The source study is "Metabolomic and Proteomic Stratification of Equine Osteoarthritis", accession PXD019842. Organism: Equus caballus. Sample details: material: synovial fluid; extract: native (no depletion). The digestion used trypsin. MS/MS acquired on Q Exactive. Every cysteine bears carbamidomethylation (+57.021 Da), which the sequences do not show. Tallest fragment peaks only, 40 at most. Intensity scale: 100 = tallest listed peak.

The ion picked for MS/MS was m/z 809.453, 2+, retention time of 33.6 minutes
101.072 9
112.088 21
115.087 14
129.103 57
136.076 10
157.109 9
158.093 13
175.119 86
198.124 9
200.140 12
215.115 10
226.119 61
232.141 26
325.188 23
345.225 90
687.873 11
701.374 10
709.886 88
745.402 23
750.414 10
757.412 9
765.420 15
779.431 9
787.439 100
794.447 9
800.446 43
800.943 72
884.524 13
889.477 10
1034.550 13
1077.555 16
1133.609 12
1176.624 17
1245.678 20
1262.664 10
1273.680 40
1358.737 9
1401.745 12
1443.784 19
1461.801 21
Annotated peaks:
m/z 175.119: y1
m/z 232.141: y2
m/z 345.225: y3
m/z 709.886: y13 2+
m/z 745.402: y14 2+
m/z 200.140: b2
m/z 1273.680: b12
m/z 1443.784: b14
m/z 157.109: y1-H2O
m/z 158.093: y1-NH3
m/z 215.115: y2-NH3
m/z 889.477: y8-NH3
m/z 1077.555: y10-NH3
m/z 1176.624: y11-NH3
m/z 1401.745: y13-NH3
m/z 701.374: y13-NH3 2+
m/z 1245.678: a12
m/z 800.446: p-H2O 2+
m/z 800.943: p-NH3 2+
m/z 198.124: internal-PQ-CO
m/z 226.119: internal-PQ
m/z 325.188: internal-PQV
m/z 101.072: immonium Q
m/z 112.088: immonium R-NH3
Putative peptide: KAPQVSTPTLVEIGR and a sodium ion in place of a proton (+21.982 Da), position not fixed by the fragments
Confidence: 0.40
Close rivals: other, probability 0.60